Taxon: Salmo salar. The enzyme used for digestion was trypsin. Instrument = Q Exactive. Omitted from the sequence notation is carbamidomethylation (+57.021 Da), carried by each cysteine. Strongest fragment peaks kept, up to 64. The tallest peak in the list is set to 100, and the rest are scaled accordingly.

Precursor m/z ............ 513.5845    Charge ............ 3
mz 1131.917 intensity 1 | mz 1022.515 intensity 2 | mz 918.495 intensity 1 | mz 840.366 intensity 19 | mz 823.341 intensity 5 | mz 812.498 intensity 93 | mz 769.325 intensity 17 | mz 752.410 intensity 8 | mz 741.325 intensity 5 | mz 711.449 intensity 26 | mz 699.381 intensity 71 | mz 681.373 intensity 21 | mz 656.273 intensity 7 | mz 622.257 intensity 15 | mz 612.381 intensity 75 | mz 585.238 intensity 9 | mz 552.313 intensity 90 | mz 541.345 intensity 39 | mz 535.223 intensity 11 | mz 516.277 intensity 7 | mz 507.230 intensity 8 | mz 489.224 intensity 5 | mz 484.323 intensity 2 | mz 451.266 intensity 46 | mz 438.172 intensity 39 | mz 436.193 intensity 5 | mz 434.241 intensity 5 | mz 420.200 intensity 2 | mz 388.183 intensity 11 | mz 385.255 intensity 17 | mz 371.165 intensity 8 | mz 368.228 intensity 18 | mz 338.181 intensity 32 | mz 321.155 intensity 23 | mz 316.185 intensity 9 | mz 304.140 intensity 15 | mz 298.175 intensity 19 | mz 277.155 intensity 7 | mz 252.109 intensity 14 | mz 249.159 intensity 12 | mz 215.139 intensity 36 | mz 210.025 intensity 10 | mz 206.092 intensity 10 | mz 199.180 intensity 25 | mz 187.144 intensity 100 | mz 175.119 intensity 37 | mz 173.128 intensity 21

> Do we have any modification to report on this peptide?
No, there is none to report.

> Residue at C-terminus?
Arginine [R].

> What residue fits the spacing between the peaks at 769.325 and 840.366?
The difference is 71.041, which corresponds to alanine (A), residue mass 71.037.

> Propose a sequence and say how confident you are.
SPHNADFAFTLYR
Reliability: confident, 99%

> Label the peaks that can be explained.
y1: 175.12
b3-H2O: 304.14
y2-NH3: 321.16
y2: 338.18
PHNA internal: 420.20
y3-NH3: 434.24
b4: 436.19
HNAD internal: 438.17
y3: 451.27
b5-H2O: 489.22
b5: 507.23
PHNAD internal: 535.22
y4: 552.31
b6: 622.26
y5-H2O: 681.37
y5: 699.38
y6-H2O: 752.41
b7: 769.33
b8-NH3: 823.34
b8: 840.37

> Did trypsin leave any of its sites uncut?
No site was missed.